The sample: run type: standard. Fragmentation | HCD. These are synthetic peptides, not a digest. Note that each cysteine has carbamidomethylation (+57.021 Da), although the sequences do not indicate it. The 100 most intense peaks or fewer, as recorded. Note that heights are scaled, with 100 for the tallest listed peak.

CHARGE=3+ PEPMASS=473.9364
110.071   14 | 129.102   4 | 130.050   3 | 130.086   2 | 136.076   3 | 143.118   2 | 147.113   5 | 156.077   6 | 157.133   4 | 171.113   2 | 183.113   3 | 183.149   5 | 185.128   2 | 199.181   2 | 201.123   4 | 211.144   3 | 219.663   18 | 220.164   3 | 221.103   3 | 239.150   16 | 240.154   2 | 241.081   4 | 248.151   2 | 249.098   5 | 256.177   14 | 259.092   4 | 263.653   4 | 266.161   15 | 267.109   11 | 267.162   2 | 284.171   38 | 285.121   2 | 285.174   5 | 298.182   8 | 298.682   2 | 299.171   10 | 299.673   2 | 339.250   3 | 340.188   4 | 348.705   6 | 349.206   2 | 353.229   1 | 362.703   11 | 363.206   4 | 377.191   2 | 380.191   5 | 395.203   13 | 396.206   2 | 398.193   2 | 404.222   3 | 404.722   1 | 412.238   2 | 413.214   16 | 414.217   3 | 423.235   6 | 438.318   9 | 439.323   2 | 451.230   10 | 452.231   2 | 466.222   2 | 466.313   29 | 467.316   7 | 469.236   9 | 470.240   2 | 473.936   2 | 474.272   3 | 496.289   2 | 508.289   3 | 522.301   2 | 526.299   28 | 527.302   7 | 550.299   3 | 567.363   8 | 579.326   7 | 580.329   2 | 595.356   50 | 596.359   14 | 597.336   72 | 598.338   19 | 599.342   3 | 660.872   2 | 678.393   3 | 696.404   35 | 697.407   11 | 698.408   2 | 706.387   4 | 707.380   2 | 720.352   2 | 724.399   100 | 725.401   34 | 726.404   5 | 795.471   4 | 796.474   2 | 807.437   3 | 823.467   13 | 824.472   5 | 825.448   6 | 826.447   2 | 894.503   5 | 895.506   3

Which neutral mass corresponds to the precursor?
1418.787 Da, calculated as (m/z − 1.00728) × 3.

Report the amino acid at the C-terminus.
Residue: lysine (K).

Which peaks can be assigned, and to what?
147.113: y1
284.171: y2
413.214: y3
526.299: y4
263.653: y4²⁺
597.336: y5
299.171: y5²⁺
696.404: y6
348.705: y6²⁺
825.448: y7
660.872: y11²⁺
256.177: b2
353.229: b3
466.313: b4
595.356: b5
298.182: b5²⁺
724.399: b6
362.703: b6²⁺
823.467: b7
412.238: b7²⁺
894.503: b8
129.102: y1-H2O
130.086: y1-NH3
266.161: y2-H2O
395.203: y3-H2O
508.289: y4-H2O
579.326: y5-H2O
678.393: y6-H2O
807.437: y7-H2O
404.222: y7-H2O²⁺
469.236: y8-NH3²⁺
239.150: b2-NH3
706.387: b6-H2O
438.318: a4
567.363: a5
795.471: a7
473.936: p³⁺
143.118: int. VA-CO
157.133: int. AL-CO
171.113: int. VA
183.149: int. PI-CO
185.128: int. AL
211.144: int. PI
241.081: int. EE-H2O
249.098: int. EH-H2O
259.092: int. EE
267.109: int. EH
340.188: int. PIE
380.191: int. LEH
451.230: int. ALEH
496.289: int. RPIE
110.071: imm H
240.154: b2-NH3 isotope
267.162: y2-H2O isotope
285.174: y2 isotope
298.682: b5²⁺ isotope
299.673: y5²⁺ isotope
349.206: y6²⁺ isotope
363.206: b6²⁺ isotope
396.206: y3-H2O isotope
404.722: y7-H2O²⁺ isotope
414.217: y3 isotope
439.323: a4 isotope
452.231: int. ALEH isotope
467.316: b4 isotope
474.272: p³⁺ isotope
527.302: y4 isotope
580.329: y5-H2O isotope
596.359: b5 isotope
598.338: y5 isotope
599.342: y5 2nd isotope
697.407: y6 isotope
698.408: y6 2nd isotope
725.401: b6 isotope
726.404: b6 2nd isotope
796.474: a7 isotope
824.472: b7 isotope
826.447: y7 isotope
895.506: b8 isotope

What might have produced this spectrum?
  VRPIEEVALEHK - 0.99

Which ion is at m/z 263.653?
m/z 263.653 is labelled y4²⁺, which refers to the last 4 residues (LEHK), charge 2+.